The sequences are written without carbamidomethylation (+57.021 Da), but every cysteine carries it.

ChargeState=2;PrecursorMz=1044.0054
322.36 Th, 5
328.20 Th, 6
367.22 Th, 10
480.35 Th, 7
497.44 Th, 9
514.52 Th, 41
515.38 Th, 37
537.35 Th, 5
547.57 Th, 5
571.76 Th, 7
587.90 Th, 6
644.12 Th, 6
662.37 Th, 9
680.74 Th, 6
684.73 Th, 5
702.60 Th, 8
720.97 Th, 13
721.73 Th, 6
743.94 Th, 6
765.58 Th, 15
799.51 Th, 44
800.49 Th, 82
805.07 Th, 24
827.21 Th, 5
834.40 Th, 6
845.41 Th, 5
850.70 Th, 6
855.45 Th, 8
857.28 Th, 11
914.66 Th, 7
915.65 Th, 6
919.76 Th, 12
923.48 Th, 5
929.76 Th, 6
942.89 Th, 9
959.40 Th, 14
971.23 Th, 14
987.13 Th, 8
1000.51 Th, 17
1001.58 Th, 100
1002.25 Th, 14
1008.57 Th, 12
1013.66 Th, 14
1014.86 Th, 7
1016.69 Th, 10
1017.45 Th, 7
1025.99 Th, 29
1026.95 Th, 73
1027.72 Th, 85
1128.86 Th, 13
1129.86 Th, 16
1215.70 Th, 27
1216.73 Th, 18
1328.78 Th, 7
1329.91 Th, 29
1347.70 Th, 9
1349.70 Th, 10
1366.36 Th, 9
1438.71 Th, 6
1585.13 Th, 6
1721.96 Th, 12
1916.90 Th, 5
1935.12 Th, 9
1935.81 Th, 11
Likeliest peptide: DQMQQQLSDYEQLLDVK[+6.0201]
Confidence: high
Also possible: n/a
Precursor mass error: -1.0 ppm; Bonds covered: 10 of 16; Source protein: Lamin-B1 (Lmnb1, P14733); Taxon: Mus musculus; Order taken from the database: D1-M3, E11-L13, D15-V16
Identified fragments:
m/z 367.22: y3
m/z 480.35: y4
m/z 850.70: y7
m/z 855.45: b7-NH3
m/z 857.28: y14^2
m/z 959.40: b8
m/z 1013.66: y8
m/z 1014.86: y8 isotope
m/z 1128.86: y9
m/z 1215.70: y10
m/z 1216.73: y10 isotope
m/z 1328.78: y11
m/z 1349.70: b11-NH3
m/z 1438.71: y12-H2O
m/z 1585.13: y13
m/z 1916.90: b16-H2O
m/z 1935.12: b16

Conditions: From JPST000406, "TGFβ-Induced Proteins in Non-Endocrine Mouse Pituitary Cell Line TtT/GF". Derived from Mus musculus. Sample conditions: strain: TtT/GF; material: cultured cells; silac mix: vehicle (light) and SB431542 TGFβ receptor I inhibitor (heavy); fraction: fraction 1. Digest: trypsin. Analysis was carried out on LTQ Orbitrap. MS2 resolution: low (0.5 m/z tolerance).